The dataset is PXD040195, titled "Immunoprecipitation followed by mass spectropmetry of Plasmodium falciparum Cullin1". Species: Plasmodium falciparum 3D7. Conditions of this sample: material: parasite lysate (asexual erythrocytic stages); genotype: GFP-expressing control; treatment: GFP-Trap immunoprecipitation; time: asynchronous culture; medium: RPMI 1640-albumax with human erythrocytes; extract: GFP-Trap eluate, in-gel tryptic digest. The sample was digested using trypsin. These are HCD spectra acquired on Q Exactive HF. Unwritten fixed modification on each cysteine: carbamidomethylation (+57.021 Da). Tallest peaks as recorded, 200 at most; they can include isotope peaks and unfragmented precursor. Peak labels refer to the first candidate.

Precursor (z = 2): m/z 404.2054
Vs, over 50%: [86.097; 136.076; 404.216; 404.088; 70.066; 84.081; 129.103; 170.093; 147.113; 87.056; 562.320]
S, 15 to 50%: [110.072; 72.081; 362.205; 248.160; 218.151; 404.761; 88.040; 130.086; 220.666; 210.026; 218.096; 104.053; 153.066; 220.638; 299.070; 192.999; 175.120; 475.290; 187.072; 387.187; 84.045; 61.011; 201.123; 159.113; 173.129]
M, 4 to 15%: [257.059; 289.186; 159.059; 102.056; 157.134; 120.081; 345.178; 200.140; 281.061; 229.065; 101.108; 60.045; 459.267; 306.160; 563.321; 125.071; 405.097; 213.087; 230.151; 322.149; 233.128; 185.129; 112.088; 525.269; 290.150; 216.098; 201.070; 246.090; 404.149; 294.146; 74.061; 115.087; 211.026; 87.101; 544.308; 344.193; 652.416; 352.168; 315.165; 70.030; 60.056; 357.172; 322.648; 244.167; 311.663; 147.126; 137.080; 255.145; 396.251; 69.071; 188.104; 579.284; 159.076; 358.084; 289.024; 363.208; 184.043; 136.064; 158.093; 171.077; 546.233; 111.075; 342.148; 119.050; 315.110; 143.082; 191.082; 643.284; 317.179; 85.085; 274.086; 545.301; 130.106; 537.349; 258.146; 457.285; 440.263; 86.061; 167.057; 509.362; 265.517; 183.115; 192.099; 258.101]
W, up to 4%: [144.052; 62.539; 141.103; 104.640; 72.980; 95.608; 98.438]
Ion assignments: y1 +K at 147.113; y2 +T at 248.160; y3 +N at 362.205; y4 +I at 475.290; y5 +S at 562.320; b2 +NM at 246.090; y1-H2O at 129.103; y1-NH3 at 130.086; y2-H2O at 230.151; y3-H2O at 344.193; y3-NH3 at 345.178; y5-H2O at 544.308; y5-NH3 at 545.301; b2-NH3 at 229.065; b3-H2O at 315.110; b6-H2O at 643.284; a1 at 87.056; a2 at 218.096; int. SIN at 315.165; imm S at 60.045; imm T at 74.061; imm K-NH3 at 84.081; imm L/I at 86.097; imm K at 101.108; imm M at 104.053; imm K-NH3 iso1 at 85.085; imm L/I iso1 at 87.101; y1-H2O iso1 at 130.106; y3 iso1 at 363.208; y5 iso1 at 563.321
Candidates, best first:
- NMSINTK - 95%
Modified residues: none | Elemental formula: C32H58N10O12S | Precursor mass error: +0.8 ppm | Intensity explained: 35% | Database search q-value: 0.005 | Protein's organism: Plasmodium falciparum